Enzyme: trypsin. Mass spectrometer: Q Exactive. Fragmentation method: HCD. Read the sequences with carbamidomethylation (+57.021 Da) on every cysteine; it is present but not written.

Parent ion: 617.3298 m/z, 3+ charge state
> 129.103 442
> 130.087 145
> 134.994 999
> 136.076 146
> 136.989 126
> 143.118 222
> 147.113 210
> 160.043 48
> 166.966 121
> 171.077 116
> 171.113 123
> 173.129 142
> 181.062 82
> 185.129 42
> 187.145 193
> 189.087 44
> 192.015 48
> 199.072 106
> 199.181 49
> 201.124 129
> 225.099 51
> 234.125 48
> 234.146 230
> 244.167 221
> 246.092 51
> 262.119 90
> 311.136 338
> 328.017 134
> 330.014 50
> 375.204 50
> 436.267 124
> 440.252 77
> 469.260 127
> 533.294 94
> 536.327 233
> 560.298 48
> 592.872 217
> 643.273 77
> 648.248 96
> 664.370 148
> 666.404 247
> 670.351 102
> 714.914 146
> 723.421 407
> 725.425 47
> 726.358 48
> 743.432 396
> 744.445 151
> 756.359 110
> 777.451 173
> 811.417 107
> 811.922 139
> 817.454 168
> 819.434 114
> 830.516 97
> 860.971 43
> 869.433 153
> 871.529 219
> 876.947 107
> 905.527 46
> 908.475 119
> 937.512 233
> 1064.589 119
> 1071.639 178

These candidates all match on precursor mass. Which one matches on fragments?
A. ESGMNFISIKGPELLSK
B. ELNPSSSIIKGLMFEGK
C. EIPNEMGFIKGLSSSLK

A: ESGMNFISIKGPELLSK. The b and y ions that match come to 12 for A, 2 for B and 2 for C.

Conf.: very strong
Peak annotations: 129.10 y1-H2O, 723.42 y13^2+, 743.43 y7, 666.40 y12^2+, 536.33 y10^2+, 234.15 y2, 871.53 y8, 592.87 y11^2+, 147.11 y1, 1071.64 y10, 817.45 y15^2+, 714.91 y13-NH3^2+, 130.09 y1-NH3, 436.27 y8^2+, 199.07 b2-H2O, 648.25 b6-H2O, 375.20 internal-NFI, 725.43 y7-H2O, 189.09 a2, 860.97 y16^2+